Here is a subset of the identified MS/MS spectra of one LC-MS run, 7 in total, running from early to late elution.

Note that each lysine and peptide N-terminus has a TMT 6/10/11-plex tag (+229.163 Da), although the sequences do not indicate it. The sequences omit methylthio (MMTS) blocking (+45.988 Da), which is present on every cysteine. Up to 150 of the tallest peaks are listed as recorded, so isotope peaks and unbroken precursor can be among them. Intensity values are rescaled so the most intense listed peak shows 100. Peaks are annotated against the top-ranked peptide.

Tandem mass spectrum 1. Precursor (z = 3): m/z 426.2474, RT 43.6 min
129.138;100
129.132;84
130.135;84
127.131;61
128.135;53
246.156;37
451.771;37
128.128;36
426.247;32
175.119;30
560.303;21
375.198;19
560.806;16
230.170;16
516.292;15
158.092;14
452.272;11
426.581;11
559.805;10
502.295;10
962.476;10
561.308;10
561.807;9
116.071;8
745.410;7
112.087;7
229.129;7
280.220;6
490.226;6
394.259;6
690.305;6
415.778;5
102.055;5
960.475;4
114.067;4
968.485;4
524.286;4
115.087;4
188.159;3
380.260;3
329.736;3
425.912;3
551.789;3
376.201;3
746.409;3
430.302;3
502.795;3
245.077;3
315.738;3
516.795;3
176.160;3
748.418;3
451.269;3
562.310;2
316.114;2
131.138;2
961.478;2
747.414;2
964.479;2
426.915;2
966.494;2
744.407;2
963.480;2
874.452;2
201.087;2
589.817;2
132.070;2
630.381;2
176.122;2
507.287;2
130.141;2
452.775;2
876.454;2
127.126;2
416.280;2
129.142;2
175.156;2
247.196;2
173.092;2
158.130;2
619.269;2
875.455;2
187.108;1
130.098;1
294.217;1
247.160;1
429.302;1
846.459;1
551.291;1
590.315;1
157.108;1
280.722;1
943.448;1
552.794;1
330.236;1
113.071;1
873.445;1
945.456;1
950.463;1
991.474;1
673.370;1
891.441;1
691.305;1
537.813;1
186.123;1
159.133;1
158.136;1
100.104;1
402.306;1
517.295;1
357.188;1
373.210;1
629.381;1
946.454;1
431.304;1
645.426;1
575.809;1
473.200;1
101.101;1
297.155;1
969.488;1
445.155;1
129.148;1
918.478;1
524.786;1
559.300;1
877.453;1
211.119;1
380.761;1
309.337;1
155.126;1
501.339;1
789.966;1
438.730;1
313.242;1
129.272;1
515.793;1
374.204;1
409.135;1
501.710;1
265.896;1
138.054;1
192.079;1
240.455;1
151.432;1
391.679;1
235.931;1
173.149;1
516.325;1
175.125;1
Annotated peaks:
175.119  y1
246.156  y2
375.198  y3
490.226  y4
619.269  y5
690.305  y6
294.217  b1++
329.736  b2++
394.259  b3++
451.771  b4++
516.292  b5++
157.108  y1-H2O
158.092  y1-NH3
229.129  y2-NH3
357.188  y3-H2O
473.200  y4-NH3
507.287  b5-H2O++
426.247  prec+++
173.092  AE-CO internal
201.087  AE internal
245.077  ED internal
316.114  AED internal
445.155  AEDE internal
102.055  imm. E
112.087  imm. R-NH3
230.170  tag ion
127.126  reporter
127.131  reporter
128.128  reporter
128.135  reporter
129.132  reporter
129.138  reporter
129.142  reporter
130.135  reporter
130.141  reporter
131.138  reporter
176.122  y1 isotope
247.160  y2 isotope
330.236  b2++ isotope
376.201  y3 isotope
426.581  prec+++ isotope
426.915  prec+++ 2nd isotope
452.272  b4++ isotope
452.775  b4++ 2nd isotope
516.795  b5++ isotope
517.295  b5++ 2nd isotope
691.305  y6 isotope
Possible identities:
  KAEDEAR - 99%
Modifications: only the fixed ones
Monoisotopic mass: 1275.7189 Da
Bonds covered: 6 of 6
Residues whose order the peaks leave open: none

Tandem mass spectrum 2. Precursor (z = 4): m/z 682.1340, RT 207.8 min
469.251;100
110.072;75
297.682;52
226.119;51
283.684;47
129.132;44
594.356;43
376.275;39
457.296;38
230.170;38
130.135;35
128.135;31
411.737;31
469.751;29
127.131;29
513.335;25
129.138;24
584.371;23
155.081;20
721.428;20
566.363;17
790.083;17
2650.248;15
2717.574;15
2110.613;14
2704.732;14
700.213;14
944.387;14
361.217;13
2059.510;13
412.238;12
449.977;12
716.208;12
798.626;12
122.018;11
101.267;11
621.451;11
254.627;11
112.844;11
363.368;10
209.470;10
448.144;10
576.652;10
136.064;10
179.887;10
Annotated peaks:
376.275  y1
513.335  y2
584.371  y3
721.428  y4
361.217  y4++
457.296  b3
594.356  b4
297.682  b4++
411.737  b6++
469.251  b7++
566.363  y3-H2O
155.081  PG internal
226.119  PGA internal
110.072  imm. H
230.170  tag ion
127.131  reporter
128.135  reporter
129.132  reporter
129.138  reporter
130.135  reporter
412.238  b6++ isotope
469.751  b7++ isotope
Possible identities:
  AVGHLDDLPGALSTLSDLHAHK - 90%
Modifications: only the fixed ones
Monoisotopic mass: 2724.4965 Da
Bonds covered: 8 of 21
Residues whose order the peaks leave open: A1-G3, L5-D6, L8-L18

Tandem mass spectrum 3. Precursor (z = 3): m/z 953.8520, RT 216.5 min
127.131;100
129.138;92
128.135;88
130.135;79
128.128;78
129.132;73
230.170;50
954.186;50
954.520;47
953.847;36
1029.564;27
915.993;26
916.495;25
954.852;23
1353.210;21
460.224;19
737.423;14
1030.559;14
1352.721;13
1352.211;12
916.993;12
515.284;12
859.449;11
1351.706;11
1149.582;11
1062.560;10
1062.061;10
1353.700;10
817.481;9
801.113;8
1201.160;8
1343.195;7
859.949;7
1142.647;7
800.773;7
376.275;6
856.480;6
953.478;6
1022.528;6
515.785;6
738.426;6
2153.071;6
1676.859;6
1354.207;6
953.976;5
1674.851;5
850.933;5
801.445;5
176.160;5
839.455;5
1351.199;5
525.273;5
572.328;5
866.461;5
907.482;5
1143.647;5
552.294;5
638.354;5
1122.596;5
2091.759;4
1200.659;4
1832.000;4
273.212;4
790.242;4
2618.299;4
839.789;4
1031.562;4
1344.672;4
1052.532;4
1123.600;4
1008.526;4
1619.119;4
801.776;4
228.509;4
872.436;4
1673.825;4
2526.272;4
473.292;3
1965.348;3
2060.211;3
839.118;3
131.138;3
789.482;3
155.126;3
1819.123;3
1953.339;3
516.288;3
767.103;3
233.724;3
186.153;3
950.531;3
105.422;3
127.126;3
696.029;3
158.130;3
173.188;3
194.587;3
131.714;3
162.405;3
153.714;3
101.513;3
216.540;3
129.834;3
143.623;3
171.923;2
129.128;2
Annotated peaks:
376.275  y1
525.273  y2
638.354  y3
737.423  y4
1052.532  y7
1149.582  y8
859.449  y13++
915.993  y14++
1200.659  y17++
800.773  y17+++
839.118  y18+++
460.224  b2
817.481  b3
1029.564  b5
515.284  b5++
1142.647  b6
1062.061  b15++
850.933  y13-NH3++
907.482  y14-NH3++
789.482  a3
953.847  prec+++
473.292  DK internal
230.170  tag ion
127.126  reporter
127.131  reporter
128.128  reporter
128.135  reporter
129.128  reporter
129.132  reporter
129.138  reporter
130.135  reporter
131.138  reporter
515.785  b5++ isotope
516.288  b5++ 2nd isotope
738.426  y4 isotope
801.113  y17+++ isotope
801.445  y17+++ 2nd isotope
801.776  y17+++ 3rd isotope
839.455  y18+++ isotope
839.789  y18+++ 2nd isotope
859.949  y13++ isotope
916.495  y14++ isotope
916.993  y14++ 2nd isotope
954.186  prec+++ isotope
954.520  prec+++ 2nd isotope
954.852  prec+++ 3rd isotope
1030.559  b5 isotope
1031.562  b5 2nd isotope
1062.560  b15++ isotope
1143.647  b6 isotope
1201.160  y17++ isotope
Possible identities:
  DDKPDLPPFARPEADVLCK - 99%
Modifications: only the fixed ones
Monoisotopic mass: 2858.5279 Da
Bonds covered: 11 of 18
Residues whose order the peaks leave open: P4-D5, P7-R11, E13-D15

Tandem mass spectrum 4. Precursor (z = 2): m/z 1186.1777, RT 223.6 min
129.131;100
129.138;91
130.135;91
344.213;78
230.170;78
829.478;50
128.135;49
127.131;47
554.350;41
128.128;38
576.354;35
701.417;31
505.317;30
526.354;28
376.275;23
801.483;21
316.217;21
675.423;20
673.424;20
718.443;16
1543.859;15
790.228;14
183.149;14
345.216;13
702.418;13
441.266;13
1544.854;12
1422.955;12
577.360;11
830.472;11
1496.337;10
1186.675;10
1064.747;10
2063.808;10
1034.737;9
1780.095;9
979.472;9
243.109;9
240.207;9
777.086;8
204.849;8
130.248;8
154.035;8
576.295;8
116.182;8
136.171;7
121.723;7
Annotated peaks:
376.275  y1
505.317  y2
576.354  y3
675.423  y4
344.213  b1
441.266  b2
554.350  b3
701.417  b4
829.478  b5
316.217  a1
526.354  a3
673.424  a4
801.483  a5
243.109  NQ internal
230.170  tag ion
127.131  reporter
128.128  reporter
128.135  reporter
129.131  reporter
129.138  reporter
130.135  reporter
345.216  b1 isotope
577.360  y3 isotope
702.418  b4 isotope
Possible identities:
  NPLFQPSQSLNQLVAEK - 99%
Modifications: only the fixed ones
Monoisotopic mass: 2370.3313 Da
Bonds covered: 9 of 16
Residues whose order the peaks leave open: P6-L13

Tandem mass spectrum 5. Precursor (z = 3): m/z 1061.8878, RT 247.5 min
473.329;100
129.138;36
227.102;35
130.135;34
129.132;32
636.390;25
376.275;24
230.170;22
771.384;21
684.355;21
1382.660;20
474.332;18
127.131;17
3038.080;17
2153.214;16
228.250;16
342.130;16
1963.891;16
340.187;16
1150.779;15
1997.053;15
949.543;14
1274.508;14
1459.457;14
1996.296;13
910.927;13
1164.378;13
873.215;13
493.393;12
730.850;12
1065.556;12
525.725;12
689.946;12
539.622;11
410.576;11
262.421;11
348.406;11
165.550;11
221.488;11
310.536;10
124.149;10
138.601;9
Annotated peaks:
376.275  y1
473.329  y2
636.390  y3
949.543  y6
1065.556  y17++
684.355  b3
771.384  b4
1382.660  b9
340.187  PEL internal
342.130  DPE internal
230.170  tag ion
127.131  reporter
129.132  reporter
129.138  reporter
130.135  reporter
474.332  y2 isotope
Possible identities:
  YYQSPWEQAIGDDPELLEALYPK - 90%
Modifications: only the fixed ones
Monoisotopic mass: 3182.6218 Da
Bonds covered: 8 of 22
Residues whose order the peaks leave open: Y1-Q3, P5-W6, E7-A9, I10-L17, E18-L20

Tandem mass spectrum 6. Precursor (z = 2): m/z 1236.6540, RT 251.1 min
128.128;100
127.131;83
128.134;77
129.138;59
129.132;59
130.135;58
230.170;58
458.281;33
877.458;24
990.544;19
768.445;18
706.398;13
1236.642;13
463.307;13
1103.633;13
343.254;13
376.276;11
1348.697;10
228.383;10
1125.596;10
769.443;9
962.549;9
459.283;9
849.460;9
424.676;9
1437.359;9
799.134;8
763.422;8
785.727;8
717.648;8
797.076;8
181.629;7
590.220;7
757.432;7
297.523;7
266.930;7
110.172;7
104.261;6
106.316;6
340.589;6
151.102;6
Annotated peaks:
376.276  y1
463.307  y2
768.445  y5
1125.596  y8
343.254  b1
458.281  b2
706.398  b4
763.422  b5
877.458  b6
990.544  b7
1103.633  b8
849.460  a6
962.549  a7
1236.642  prec++
230.170  tag ion
127.131  reporter
128.128  reporter
128.134  reporter
129.132  reporter
129.138  reporter
130.135  reporter
459.283  b2 isotope
769.443  y5 isotope
Possible identities:
  LDFTGNLIEDIEDGTFSK - 99%
Modifications: only the fixed ones
Monoisotopic mass: 2471.2837 Da
Bonds covered: 11 of 17
Residues whose order the peaks leave open: F3-T4, E9-D10, I11-D13, G14-F16

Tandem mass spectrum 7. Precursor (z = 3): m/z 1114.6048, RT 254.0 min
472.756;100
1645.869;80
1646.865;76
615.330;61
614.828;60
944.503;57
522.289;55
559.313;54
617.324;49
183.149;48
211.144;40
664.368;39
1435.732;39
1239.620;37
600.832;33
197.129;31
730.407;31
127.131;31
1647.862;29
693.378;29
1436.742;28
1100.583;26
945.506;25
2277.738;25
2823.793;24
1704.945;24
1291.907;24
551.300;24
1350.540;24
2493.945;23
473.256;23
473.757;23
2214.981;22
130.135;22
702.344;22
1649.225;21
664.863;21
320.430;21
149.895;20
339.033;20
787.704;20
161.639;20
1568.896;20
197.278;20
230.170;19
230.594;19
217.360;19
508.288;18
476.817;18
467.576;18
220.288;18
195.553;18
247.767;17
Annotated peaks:
1239.620  y11
1435.732  y13
1645.869  y15
617.324  b3
730.407  b4
944.503  b6
472.756  b6++
522.289  b7++
1100.583  b8
614.828  b9++
664.368  b10++
183.149  PI-CO internal
197.129  VP internal
211.144  PI internal
230.170  tag ion
127.131  reporter
130.135  reporter
473.256  b6++ isotope
473.757  b6++ 2nd isotope
615.330  b9++ isotope
664.863  b10++ isotope
945.506  b6 isotope
1436.742  y13 isotope
1646.865  y15 isotope
1647.862  y15 2nd isotope
Possible identities:
  YSHLVDVGQVGVNVPIPVPLPMFSFTGSR - 90%
Modifications: only the fixed ones
Monoisotopic mass: 3340.7845 Da
Bonds covered: 10 of 28
Residues whose order the peaks leave open: Y1-H3, V5-D6, G11-V14, P15-I16, P17-V18, P19-R29

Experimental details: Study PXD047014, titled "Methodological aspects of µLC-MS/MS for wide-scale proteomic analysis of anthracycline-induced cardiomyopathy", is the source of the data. Source organism: Oryctolagus cuniculus. LV myocardium lysed in SDC/urea, TCEP/MMTS, acetone precipitation, Lys-C/trypsin digestion, TMT 10-plex labelling and pooling, high-pH reversed-phase fractionation, microflow (HALO C18, 1 mm) or nanoflow LC on Q Exactive Plus, positive mode MS2. Sample conditions: strain: New Zealand White; material: left ventricular myocardium; tmt channels: daunorubicin-treated and saline control, 3 animals each. Digestion was done with trypsin. The technique used to fragment the peptides was HCD.